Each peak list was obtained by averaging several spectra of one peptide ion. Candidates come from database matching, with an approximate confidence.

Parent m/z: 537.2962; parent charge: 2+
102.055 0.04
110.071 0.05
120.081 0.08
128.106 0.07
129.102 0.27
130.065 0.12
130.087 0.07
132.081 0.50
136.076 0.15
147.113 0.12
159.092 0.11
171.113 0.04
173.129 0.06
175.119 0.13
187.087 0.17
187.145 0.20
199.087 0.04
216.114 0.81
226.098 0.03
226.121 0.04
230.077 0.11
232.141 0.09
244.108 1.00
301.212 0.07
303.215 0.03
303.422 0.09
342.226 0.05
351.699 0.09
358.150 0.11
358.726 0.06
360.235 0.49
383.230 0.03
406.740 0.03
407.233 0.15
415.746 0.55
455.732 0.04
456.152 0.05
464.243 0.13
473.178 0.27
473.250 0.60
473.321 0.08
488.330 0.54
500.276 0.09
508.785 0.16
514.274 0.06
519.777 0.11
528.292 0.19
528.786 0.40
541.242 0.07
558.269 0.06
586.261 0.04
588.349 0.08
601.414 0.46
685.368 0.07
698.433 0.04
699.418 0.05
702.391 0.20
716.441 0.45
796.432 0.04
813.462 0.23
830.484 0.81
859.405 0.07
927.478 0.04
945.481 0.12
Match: GWNDIKGRK
Probability correct: 99%
Formula: C47H76N16O13
Calculated mass: 1072.5778 Da
Explained intensity: 70%
Peak assignments: 244.11 -> b2; 830.48 -> y7; 216.11 -> a2; 415.75 -> y7²⁺; 488.33 -> y4; 360.24 -> y3; 601.41 -> y5; 716.44 -> y6; 528.79 -> precursor-NH3²⁺; 473.18 -> b4; 129.10 -> y1-H2O; 813.46 -> y7-NH3; 528.29 -> precursor-H2O²⁺; 508.79 -> y8²⁺; 407.23 -> y7-NH3²⁺; 464.24 -> b8²⁺; 147.11 -> y1; 230.08 -> internal-ND; 159.09 -> immonium W; 358.15 -> b3; 500.28 -> y8-NH3²⁺; 130.09 -> y1-NH3; 301.21 -> y5²⁺; 558.27 -> a5; 358.73 -> y6²⁺; 342.23 -> y3-H2O; 456.15 -> b4-NH3; 699.42 -> y6-NH3; 698.43 -> y6-H2O; 927.48 -> b8; 455.73 -> b8-NH3²⁺; 586.26 -> b5; 303.22 -> y2; 406.74 -> y7-H2O²⁺; 226.10 -> b2-H2O

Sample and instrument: Sample source (organism): Escherichia coli. Fragmentation used: HCD.